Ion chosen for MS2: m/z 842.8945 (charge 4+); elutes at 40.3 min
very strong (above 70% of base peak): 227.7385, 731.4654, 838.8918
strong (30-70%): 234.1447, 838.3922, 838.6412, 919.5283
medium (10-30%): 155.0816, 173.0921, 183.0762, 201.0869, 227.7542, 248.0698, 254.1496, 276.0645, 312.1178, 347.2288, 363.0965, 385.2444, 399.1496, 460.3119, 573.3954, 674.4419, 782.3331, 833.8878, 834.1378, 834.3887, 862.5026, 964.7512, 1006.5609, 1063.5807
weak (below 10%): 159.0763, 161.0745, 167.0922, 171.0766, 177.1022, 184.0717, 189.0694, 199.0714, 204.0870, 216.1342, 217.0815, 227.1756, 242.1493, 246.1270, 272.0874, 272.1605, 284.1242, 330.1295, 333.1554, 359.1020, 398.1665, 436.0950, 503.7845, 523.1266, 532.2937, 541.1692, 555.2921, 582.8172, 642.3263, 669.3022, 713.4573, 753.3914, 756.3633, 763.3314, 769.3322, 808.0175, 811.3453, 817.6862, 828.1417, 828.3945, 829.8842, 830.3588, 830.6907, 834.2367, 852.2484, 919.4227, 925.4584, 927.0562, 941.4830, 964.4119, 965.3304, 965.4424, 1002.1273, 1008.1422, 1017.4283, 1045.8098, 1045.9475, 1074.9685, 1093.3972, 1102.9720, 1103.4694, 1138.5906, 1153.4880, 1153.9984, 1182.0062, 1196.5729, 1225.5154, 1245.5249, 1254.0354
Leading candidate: EAESC[Carbamidomethyl]DC[Carbamidomethyl]LQGFQLTH[Carbamidomethyl]SLGGGTGSGMGTLLISK
Est. probability: 50%
Alternatives: EAESC[Carbamidomethyl]DC[Carbamidomethyl]LQGFQLTH[Carbamidomethyl]SLGGGTGSGMGTLLLSK, probability 15%
The sequence fits with Ile and with Leu.
Ions assigned (first sequence):
| m/z | ion |
|---|---|
| 234.1447 | y2 |
| 347.2288 | y3 |
| 460.3119 | y4 |
| 573.3954 | y5 |
| 674.4419 | y6 |
| 731.4654 | y7 |
| 862.5026 | y8 |
| 919.5283 | y9 |
| 1006.5609 | y10 |
| 503.7845 | y10^2 |
| 1063.5807 | y11 |
| 532.2937 | y11^2 |
| 582.8172 | y12^2 |
| 1138.5906 | y23^2 |
| 201.0869 | b2 |
| 330.1295 | b3 |
| 852.2484 | b7 |
| 965.3304 | b8 |
| 1093.3972 | b9 |
| 1017.4283 | b17^2 |
| 1045.9475 | b18^2 |
| 1102.9720 | b20^2 |
| 1153.4880 | b21^2 |
| 1182.0062 | b22^2 |
| 1225.5154 | b23^2 |
| 1254.0354 | b24^2 |
| 216.1342 | y2-18 |
| 713.4573 | y7-18 |
| 183.0762 | b2-18 |
| 312.1178 | b3-18 |
| 399.1496 | b4-18 |
| 834.2367 | b7-18 |
| 1245.5249 | b24-17^2 |
| 173.0921 | a2 |
| 838.3922 | prec-18^4 |
| 838.6412 | prec-17^4 |
| 159.0763 | internal GT |
| 161.0745 | internal GM-28 |
| 189.0694 | internal GM |
| 199.0714 | internal ES-18 |
| 217.0815 | internal ES |
| 227.1756 | internal LL |
| 242.1493 | internal LQ |
| 248.0698 | internal SC[Carbamidomethyl] |
| 254.1496 | internal GTL-18 |
| 272.1605 | internal GTL |
| 276.0645 | internal C[Carbamidomethyl]D |
| 333.1554 | internal QGF |
| 363.0965 | internal SC[Carbamidomethyl]D |
| 385.2444 | internal GTLL |
| 436.0950 | internal C[Carbamidomethyl]DC[Carbamidomethyl] |
| 523.1266 | internal SC[Carbamidomethyl]DC[Carbamidomethyl] |
| 838.8918 | prec-17^4 iso1 |
| 1103.4694 | b20^2 iso1 |
| 1153.9984 | b21^2 iso1 |

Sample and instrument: Digestion enzyme: trypsin. The method of fragmentation was HCD.